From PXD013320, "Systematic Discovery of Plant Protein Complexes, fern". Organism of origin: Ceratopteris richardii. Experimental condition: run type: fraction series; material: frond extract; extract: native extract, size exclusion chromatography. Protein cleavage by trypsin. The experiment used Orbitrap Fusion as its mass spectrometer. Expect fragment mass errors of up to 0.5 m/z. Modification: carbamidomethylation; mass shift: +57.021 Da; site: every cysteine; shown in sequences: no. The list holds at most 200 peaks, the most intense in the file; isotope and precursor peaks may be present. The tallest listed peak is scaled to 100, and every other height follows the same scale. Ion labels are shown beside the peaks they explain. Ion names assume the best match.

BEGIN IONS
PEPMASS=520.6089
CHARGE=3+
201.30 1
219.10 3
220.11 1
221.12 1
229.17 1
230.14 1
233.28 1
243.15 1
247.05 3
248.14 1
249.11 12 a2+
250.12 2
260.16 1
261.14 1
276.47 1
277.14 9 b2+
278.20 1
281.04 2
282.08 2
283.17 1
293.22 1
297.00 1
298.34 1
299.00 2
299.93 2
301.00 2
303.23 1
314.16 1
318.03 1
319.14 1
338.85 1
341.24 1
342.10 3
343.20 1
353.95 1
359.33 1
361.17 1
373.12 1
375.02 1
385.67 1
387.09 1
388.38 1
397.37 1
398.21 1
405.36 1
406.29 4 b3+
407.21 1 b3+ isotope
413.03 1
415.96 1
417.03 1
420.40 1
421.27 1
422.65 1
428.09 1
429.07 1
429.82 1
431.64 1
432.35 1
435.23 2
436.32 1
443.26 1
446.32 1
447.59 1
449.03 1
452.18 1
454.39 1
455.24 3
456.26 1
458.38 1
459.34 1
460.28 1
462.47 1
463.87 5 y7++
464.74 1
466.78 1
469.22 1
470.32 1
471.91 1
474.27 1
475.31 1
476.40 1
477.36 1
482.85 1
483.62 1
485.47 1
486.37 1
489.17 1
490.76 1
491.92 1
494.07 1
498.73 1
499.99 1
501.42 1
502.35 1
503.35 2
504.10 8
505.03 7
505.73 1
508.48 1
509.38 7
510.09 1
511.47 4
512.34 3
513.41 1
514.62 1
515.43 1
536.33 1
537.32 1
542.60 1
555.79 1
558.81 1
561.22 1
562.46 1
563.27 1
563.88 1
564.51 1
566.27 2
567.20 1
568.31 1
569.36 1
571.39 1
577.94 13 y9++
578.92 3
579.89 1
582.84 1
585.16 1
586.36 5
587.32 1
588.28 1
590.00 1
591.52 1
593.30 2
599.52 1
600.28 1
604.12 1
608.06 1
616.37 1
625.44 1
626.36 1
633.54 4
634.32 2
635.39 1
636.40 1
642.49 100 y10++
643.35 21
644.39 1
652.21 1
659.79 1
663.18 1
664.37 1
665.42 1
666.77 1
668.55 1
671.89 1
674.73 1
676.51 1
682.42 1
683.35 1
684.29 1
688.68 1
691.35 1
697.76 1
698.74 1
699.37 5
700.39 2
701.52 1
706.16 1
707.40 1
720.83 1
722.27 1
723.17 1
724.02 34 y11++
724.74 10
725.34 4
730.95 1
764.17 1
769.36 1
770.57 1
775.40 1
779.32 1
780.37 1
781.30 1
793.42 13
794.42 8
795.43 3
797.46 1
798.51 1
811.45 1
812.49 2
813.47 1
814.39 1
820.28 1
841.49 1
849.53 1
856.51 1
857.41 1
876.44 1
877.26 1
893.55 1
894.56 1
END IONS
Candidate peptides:
#1 IYELDSYLKPYR (99%)
Formula: C74H110N16O21
Calculated mass: 1558.8031 Da
Precursor error: +1.1 ppm
Matched intensity: 45%
Backbone bonds with an ion: 4 of 11
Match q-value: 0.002
Observed mass: 1558.805 Da
Order taken from the database: L4-D5, S6-R12